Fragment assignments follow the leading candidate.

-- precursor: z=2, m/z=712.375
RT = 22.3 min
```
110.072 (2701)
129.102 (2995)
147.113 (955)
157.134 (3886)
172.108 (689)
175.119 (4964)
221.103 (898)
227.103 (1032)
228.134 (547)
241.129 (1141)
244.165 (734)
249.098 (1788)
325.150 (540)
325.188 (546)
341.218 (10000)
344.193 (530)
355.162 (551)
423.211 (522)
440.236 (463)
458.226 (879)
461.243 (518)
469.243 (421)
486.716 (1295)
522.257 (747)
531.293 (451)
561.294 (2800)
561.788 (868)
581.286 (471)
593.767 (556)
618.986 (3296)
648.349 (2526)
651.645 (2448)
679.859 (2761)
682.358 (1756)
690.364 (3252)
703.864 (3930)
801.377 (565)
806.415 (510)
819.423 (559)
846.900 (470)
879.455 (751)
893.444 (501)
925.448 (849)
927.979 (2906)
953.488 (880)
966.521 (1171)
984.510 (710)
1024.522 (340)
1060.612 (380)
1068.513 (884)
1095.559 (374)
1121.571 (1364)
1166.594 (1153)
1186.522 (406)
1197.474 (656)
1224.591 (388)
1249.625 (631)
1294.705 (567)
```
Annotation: y1+ +R at 175.119, y4+ +HGA at 440.236, y10+ at 966.521, y11+ +E at 1095.559, y12+ +A at 1166.594, b10+ at 984.510, b11+ +H at 1121.571, b11++ at 561.294, b13+ +GA at 1249.625, y4-NH3+ at 423.211, b2-NH3+ at 241.129, b12-NH3++ at 581.286, parent-NH3++ at 703.864, Imm-H at 110.072
Assignment: TRAEAEAAAIHGAR (probable, 90%)
Theoretical neutral mass: 1422.7328 Da | Cleavages seen: 6 of 13 | From protein: RNA-binding protein 26 (Rbm26, Q6NZN0) | Protein positions: 939-952 | Species: Mus musculus | Measured neutral mass: 1422.735 Da

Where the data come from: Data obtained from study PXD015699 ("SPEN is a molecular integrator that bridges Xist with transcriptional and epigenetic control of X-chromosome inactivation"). Taxonomy: Mus musculus. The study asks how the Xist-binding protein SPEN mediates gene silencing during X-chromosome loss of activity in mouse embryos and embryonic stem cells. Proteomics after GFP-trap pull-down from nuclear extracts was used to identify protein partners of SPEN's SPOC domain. The sample: material: nuclear extract; extract: GFP-trap immunoprecipitate. The protein sample was treated with trypsin for digestion. MS instrument: Q Exactive HF-X | fragmentation: HCD.